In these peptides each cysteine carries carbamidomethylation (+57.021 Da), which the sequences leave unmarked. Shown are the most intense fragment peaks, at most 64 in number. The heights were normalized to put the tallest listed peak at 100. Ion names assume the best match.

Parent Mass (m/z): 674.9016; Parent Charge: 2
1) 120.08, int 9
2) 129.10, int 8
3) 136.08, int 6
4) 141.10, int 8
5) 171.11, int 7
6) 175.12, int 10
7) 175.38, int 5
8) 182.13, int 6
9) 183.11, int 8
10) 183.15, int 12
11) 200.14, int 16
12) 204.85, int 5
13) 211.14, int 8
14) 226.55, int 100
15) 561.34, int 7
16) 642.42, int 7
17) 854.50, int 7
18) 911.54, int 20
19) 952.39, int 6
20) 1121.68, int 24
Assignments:
y1 +R	175.12
y7	854.50
y8 +G	911.54
y10 +PL	1121.68
y10^2+	561.34
a2	200.14
Interpretation: QVPLGPDQLLLR - highly likely
Chemical formula: C61H105N17O17 | Monoisotopic mass: 1347.7874 Da | Mass error: +0.9 ppm | Matched intensity: 30% | Backbone bonds with an ion: 4 of 11 | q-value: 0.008 | Protein: Phospholipid-transporting ATPase (FOMPIDRAFT_80330, S8E5U1) | Precursor neutral mass: 1347.789 Da

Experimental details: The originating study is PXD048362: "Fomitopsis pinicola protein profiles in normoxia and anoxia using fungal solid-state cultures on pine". Species of origin: Fomitopsis pinicola. The digestion used trypsin. The peptides were measured on Orbitrap Exploris 480.